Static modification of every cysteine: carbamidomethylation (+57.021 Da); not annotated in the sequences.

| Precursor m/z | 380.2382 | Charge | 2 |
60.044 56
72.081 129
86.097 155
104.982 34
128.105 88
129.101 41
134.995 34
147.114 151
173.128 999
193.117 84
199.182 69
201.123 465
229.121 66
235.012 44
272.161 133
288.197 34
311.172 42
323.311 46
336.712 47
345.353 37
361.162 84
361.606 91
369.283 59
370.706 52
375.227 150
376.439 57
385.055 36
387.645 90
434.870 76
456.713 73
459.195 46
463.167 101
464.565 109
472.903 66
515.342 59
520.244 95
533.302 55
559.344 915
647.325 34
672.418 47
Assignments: 173.128 [a2], 559.344 [y5], 201.123 [b2], 86.097 [Imm-L/I], 147.114 [y1], 375.227 [y3], 272.161 [b3], 72.081 [Imm-V], 60.044 [a1], 336.712 [y6^2], 672.418 [y6], 129.101 [y1-18]
Interpretation: SLAIVEK
Match probability: 0.90
Runners-up: none
PTMs: none
Calculated monoisotopic mass: 758.4538 Da
Precursor error: +10.6 ppm
Backbone bonds with an ion: 5 of 6
Neutral mass: 758.462 Da
Specificity: one end was not made by the enzyme
Order not fixed by the main ion series: V5-E6

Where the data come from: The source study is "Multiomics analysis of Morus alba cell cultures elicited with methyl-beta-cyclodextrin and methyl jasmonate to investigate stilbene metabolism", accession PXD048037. Derived from Morus alba. Recorded for this sample: material: suspension culture cells; extract: total protein, phenol extraction, tryptic digest; time: 24 h. Protease: trypsin. Instrument: 6550 iFunnel Q-TOF LC/MS (fragmentation by CID).